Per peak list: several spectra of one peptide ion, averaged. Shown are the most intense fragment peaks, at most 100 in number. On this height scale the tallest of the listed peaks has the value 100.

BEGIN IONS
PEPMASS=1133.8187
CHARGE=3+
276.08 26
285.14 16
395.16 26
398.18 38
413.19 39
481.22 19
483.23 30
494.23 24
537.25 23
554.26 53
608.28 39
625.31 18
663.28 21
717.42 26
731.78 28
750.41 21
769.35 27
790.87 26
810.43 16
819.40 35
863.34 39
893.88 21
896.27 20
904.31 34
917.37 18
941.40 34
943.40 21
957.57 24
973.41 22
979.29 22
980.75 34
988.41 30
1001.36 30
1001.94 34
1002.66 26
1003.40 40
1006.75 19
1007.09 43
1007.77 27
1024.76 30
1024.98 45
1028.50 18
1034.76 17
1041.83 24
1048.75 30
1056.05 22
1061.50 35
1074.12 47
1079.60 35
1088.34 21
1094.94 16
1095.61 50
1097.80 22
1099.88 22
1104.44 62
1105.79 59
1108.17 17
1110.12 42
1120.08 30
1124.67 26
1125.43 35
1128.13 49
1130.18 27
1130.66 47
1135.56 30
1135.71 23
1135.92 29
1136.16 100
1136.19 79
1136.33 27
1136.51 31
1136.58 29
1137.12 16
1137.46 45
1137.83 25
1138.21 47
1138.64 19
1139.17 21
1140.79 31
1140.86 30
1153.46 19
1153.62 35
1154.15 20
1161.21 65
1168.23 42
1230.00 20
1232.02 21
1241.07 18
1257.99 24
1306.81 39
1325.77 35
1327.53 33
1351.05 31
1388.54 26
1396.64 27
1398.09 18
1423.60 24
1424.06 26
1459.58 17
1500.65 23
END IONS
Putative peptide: WPGAAAAGSGDPLEDFC(+57.02)KDNPETDEC(+57.02)KVYEA
Conf.: 0.60
Close rivals: other, probability 0.40
Annotated peaks:
* 481.22 = y4
* 483.23 = b5
* 554.26 = b6
* 625.31 = b7
* 769.35 = b9
* 941.40 = b11
* 973.41 = b19^2+
* 1128.13 = precursor-17^3+
* 1230.00 = y20^2+
* 1351.05 = y23-17^2+
* 1423.60 = y25^2+
* 1500.65 = b28-18^2+

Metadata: Sample species: Zea mays. Fragmentation mode: CID.